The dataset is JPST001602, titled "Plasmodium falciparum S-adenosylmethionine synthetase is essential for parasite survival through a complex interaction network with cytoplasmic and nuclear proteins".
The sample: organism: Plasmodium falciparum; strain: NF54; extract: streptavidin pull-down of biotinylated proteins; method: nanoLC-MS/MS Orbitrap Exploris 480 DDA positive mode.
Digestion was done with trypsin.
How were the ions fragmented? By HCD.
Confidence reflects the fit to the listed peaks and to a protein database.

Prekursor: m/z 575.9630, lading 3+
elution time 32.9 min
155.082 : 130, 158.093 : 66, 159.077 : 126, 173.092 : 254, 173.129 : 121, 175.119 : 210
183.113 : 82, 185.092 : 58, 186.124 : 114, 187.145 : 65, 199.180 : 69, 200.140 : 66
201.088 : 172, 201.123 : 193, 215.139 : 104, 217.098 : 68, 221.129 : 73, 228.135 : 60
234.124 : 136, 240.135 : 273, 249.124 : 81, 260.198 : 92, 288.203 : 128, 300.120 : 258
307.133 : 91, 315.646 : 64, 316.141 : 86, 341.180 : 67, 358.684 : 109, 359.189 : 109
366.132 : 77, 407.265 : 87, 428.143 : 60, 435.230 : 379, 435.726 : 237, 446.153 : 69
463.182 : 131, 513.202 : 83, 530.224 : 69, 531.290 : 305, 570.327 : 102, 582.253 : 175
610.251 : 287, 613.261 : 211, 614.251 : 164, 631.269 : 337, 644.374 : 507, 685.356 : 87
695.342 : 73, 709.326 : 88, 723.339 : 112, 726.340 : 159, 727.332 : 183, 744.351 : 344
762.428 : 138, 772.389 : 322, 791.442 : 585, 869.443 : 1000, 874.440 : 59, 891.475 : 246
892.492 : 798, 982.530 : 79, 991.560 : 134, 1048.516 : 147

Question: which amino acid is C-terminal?
Lysine, written K.

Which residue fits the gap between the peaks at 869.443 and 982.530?
The spacing comes out at 113.087. That corresponds to leucine or isoleucine (L/I), residue mass 113.084.

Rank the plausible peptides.
GKDDNTLLPSDYFIK - 0.99

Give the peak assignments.
ion	m/z
b2	186.124
y2	260.198
internal PSD	300.120
b6-H2O++	307.133
b6++	316.141
internal SDY	366.132
y3	407.265
y7++	435.230
internal DDNT	446.153
internal PSDY	463.182
b5-NH3	513.202
b5	530.224
y4	570.327
internal PSDYF	610.251
b6-H2O	613.261
b6-NH3	614.251
b6	631.269
y5	685.356
internal PSDYFI	723.339
b7-H2O	726.340
b7-NH3	727.332
b7	744.351
y6	772.389
y7	869.443
y8	982.530
Further peaks fit a co-eluting peptide: GTVTFLNELR (2+), giving b2 159.077, y1 175.119, y2 288.203, y4 531.290, y5 644.374, y6 791.442, y7 892.492, y8 991.560